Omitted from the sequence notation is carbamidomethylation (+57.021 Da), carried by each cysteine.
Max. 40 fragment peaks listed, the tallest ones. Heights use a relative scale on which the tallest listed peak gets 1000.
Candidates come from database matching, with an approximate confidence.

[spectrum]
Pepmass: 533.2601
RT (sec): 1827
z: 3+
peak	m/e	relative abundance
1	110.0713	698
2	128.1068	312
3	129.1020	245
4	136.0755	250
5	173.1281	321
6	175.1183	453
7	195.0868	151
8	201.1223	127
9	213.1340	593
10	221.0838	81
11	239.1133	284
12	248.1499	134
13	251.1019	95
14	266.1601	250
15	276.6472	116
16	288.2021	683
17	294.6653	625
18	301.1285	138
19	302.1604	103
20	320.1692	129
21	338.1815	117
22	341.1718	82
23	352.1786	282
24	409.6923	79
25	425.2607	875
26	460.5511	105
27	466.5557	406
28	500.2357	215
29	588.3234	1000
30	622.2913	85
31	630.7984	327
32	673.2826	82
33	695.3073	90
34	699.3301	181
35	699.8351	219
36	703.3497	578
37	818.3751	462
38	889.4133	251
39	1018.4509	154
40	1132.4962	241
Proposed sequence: VTHKNEADDYHLR (0.99)
Modified residues: none | Elemental formula: C68H104N22O23 | Calculated monoisotopic mass: 1596.7645 Da | Error: -3.7 ppm | Matched intensity: 86% | Cleavages seen: 12 of 12 | Order not fixed by the main ion series: none
Annotated peaks:
mz,ion
110.0713,imm H
136.0755,imm Y
173.1281,a2
175.1183,y1
201.1223,b2
213.1340,y3(2+)
239.1133,TH internal
266.1601,HK internal
288.2021,y2
294.6653,y4(2+)
301.1285,YH internal
320.1692,b3-H2O
338.1815,b3
352.1786,y5(2+)
409.6923,y6(2+)
425.2607,y3
466.5557,y11(3+)
500.2357,y12(3+)
588.3234,y4
622.2913,y10-NH3(2+)
630.7984,y10(2+)
699.3301,y11(2+)
699.8351,y11(2+) iso1
703.3497,y5
818.3751,y6
889.4133,y7
1018.4509,y8
1132.4962,y9

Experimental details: In terms of species, the sample is from Homo sapiens. Proteolytic enzyme: trypsin. Dissociation method: HCD.